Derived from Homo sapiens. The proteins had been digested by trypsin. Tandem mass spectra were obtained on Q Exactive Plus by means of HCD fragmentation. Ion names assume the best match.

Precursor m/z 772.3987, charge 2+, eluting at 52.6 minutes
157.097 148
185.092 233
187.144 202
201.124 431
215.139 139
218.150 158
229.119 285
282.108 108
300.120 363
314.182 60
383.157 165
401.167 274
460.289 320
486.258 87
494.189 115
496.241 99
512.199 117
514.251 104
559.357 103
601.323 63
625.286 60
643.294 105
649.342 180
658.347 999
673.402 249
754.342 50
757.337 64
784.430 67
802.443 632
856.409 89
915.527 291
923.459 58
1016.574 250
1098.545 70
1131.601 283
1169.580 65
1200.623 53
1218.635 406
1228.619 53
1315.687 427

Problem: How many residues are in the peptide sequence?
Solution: Length: 13 residues.

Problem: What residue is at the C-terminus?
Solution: The residue is lysine (K).

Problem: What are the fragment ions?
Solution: y2 +AK = 218.150 | y3 +K[+114.0429] = 460.289 | y4 +V = 559.357 | y5 +N = 673.402 | y6 +E = 802.443 | y7 +I = 915.527 | y8 +T = 1016.574 | y9 +D = 1131.601 | y10 +S = 1218.635 | y11 +P = 1315.687 | y11^2 = 658.347 | b2 +VE = 229.119 | y6-18 = 784.430 | y10-18 = 1200.623 | y11-18^2 = 649.342 | a2 = 201.124 | internal-PS-28 = 157.097 | internal-PS = 185.092 | internal-TI-28 = 187.144 | internal-TI = 215.139 | internal-PSD-18 = 282.108 | internal-PSD = 300.120 | internal-K[+114.0429]A = 314.182 | internal-PSDT = 401.167 | internal-PSDTI = 514.251 | internal-PSDTIE = 643.294

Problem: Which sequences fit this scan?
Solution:
1. VEPSDTIENVK[+114.0429]AK, probable, 95%

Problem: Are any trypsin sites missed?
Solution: None.

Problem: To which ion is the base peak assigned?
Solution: m/z 658.347 corresponds to y11^2, i.e. the last 11 residues (PSDTIENVKAK), charge 2+.